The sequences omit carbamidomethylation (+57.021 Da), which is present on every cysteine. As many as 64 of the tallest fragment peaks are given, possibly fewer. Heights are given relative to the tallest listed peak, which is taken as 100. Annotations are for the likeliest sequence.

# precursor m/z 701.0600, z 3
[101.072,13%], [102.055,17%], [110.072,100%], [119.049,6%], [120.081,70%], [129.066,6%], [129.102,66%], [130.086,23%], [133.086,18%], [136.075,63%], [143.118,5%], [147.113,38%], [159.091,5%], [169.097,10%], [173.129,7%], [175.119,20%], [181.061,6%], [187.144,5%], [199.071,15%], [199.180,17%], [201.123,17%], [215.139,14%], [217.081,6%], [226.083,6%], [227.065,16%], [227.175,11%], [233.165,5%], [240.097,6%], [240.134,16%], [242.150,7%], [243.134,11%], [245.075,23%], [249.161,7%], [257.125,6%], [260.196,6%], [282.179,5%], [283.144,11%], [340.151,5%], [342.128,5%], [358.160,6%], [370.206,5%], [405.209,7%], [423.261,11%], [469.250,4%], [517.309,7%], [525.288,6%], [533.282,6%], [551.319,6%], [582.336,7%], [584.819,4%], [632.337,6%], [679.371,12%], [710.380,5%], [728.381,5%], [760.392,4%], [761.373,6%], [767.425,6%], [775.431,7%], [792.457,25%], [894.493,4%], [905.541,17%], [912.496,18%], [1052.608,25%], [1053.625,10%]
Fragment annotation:
147.11,y1
260.20,y2
423.26,y3
551.32,y4
679.37,y5
792.46,y6
905.54,y7
1052.61,y8
245.08,b2
358.16,b3
728.38,b6
912.50,b8
525.29,b9++
129.10,y1-H2O
130.09,y1-NH3
775.43,y6-NH3
227.07,b2-H2O
340.15,b3-H2O
710.38,b6-H2O
894.49,b8-H2O
767.43,b13-NH3++
102.06,a1
217.08,a2
199.18,int. II-CO
215.14,int. LE-CO
227.18,int. II
242.15,int. IQ
243.13,int. LE
257.13,int. QQ
370.21,int. IQQ
405.21,int. QYL
101.07,immonium Q
110.07,immonium H
120.08,immonium F
136.08,immonium Y
Top hit: EDLEKIIAHFLIQQYLK, 99%
Formula: C99H157N23O27
Intensity explained: 74%
Bond coverage: 12 of 16
Protein match: ATP-dependent DNA helicase Q1 (RECQL, P46063)
Protein positions: 540-556
Organism: Homo sapiens
Residues the ladder does not order: E1-D2, E4-I6, I7-A8

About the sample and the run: Sample from Homo sapiens. The sample: material: primary fibroblasts; treatment: untreated control; extract: nuclear protein fraction; method: LC-MS/MS Q Exactive, data-dependent, label-free. Cleaved with trypsin. Note that fragmentation was by HCD.